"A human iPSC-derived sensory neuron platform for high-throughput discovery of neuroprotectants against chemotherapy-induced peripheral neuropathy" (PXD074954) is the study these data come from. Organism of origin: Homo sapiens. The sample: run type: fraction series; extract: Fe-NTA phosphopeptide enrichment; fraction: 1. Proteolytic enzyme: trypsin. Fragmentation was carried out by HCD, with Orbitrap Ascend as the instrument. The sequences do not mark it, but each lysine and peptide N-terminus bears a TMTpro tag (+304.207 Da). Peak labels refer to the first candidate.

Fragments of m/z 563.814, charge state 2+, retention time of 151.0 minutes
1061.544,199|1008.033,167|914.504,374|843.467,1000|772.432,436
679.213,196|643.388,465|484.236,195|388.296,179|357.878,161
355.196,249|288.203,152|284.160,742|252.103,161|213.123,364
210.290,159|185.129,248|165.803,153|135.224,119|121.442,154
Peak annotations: {"284.160": "y3 +PAP", "355.196": "y4 +A", "772.432": "b7", "843.467": "b8 +A"}
Peptide: GGAGGPAAPAP
Conf.: very weak, 30%
Observed mass: 1125.613 Da